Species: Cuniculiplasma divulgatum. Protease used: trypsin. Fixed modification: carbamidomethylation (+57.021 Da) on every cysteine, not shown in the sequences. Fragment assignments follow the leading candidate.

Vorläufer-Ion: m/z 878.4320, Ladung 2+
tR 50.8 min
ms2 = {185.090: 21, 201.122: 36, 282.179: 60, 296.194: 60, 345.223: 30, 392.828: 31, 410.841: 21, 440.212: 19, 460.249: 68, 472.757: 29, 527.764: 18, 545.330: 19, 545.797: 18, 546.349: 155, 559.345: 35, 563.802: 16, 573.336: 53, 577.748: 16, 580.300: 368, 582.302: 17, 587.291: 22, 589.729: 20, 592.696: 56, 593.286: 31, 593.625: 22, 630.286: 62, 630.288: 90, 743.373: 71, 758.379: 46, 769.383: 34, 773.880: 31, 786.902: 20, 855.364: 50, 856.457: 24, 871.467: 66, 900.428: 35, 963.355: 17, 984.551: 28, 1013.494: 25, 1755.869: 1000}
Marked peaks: y6 = 758.379, y7 +L = 871.467, y8 +L = 984.551, b2 +SP = 185.090, p = 1755.869
ID: SPENVNMLLDQRPDK
Reliability: 90%
PTMs: none
Chemical formula: C73H122N22O26S
Calculated monoisotopic mass: 1754.8621 Da
Precursor error: -7.2 ppm
Share of listed intensity explained: 41%
Cleavages seen: 4 of 14
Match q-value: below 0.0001
Taxon: Cuniculiplasma divulgatum
Precursor neutral mass: 1754.849 Da
Order taken from the database: S1-P2, E3-M7, D10-K15